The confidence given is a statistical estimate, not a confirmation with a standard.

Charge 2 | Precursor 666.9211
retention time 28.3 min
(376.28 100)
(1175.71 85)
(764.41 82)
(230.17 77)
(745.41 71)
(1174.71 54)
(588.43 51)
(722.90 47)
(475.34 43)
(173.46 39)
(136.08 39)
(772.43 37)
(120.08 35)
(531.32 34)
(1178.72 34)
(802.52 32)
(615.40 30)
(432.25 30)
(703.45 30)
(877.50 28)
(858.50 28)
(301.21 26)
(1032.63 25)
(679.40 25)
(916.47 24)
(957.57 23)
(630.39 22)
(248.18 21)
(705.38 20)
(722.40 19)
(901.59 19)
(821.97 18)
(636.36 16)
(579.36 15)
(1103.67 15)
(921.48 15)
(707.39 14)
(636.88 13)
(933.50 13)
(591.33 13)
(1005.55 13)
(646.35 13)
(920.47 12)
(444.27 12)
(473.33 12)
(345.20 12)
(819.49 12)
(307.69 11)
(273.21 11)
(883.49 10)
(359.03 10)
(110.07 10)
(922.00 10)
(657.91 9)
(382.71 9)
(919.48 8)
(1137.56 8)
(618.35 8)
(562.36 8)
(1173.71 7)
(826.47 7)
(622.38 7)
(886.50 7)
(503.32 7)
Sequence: [TMT6plex]-AMVVDLVK[TMT6plex], probability 99%
Molecular formula: C55[13C]8H111N11[15N]2O15S
Mass error: +1.8 ppm
Matched intensity: 40%
Protein: Phospholipid-transporting ATPase IC (ATP8B1, O43520)
Protein positions: 874-881
Protein's organism: Homo sapiens
Precursor neutral mass: 1331.828 Da
Order not shown by the fragments: none
Peak labels: 230.17 (tag ion) | 273.21 (a1) | 301.21 (b1) | 376.28 (y1) | 432.25 (b2) | 475.34 (y2) | 503.32 (a3) | 531.32 (b3) | 588.43 (y3) | 630.39 (b4) | 657.91 (precursor-H2O++) | 703.45 (y4) | 745.41 (b5) | 802.52 (y5) | 858.50 (b6) | 901.59 (y6) | 957.57 (b7) | 1032.63 (y7)

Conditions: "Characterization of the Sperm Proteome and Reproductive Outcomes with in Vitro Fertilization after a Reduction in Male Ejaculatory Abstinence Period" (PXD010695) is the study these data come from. Organism(s): Homo sapiens. Sample conditions: material: sperm from semen; clinical group: normal. The peptides come from proteins digested with trypsin. The instrument in this experiment was Orbitrap Fusion; ions were fragmented by HCD.